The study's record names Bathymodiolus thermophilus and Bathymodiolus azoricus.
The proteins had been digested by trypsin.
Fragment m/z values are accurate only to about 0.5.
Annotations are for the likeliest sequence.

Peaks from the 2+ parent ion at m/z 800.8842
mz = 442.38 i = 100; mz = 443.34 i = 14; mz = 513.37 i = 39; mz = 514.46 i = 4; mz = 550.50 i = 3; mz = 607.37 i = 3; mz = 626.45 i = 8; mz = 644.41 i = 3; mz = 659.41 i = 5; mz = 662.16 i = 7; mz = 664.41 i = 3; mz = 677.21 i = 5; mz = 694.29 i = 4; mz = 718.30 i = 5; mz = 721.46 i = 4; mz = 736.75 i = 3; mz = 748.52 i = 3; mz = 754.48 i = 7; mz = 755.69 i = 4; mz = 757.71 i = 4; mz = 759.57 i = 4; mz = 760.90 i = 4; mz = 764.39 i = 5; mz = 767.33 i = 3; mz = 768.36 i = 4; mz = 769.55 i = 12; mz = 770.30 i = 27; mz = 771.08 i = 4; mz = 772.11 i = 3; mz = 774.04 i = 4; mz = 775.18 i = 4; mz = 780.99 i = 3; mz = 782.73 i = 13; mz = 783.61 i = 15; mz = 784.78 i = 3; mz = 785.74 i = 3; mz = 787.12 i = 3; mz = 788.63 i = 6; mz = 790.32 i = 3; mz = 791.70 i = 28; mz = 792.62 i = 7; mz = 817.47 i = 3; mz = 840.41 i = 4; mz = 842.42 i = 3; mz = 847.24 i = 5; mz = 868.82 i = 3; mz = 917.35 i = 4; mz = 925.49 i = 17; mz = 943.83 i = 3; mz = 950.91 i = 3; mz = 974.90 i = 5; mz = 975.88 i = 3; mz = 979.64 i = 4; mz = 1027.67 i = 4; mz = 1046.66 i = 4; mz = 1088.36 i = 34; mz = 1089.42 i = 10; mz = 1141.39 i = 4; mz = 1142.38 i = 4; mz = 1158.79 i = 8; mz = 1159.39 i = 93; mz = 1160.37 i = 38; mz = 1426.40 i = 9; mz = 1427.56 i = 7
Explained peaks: y4 (442.38), y5 +A (513.37), y6 +I (626.45), y7 +Q (754.48), y8 +Y (917.35), b6 (847.24), b8 +QI (1088.36), b9 +A (1159.39), b12 +PAV (1426.40), b9-H2O (1141.39), parent-H2O(2+) (791.70), y4 13C (443.34), y5 13C (514.46), b8 13C (1089.42), b9 13C (1160.37), b12 13C (1427.56)
Call: DYFEEYQIAPAVR 99%
PTMs: none
Molecular formula: C74H105N17O23
Calculated monoisotopic mass: 1599.7569 Da
Error: -1.9 ppm
Cleavages seen: 6 of 12
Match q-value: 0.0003
Precursor neutral mass: 1599.754 Da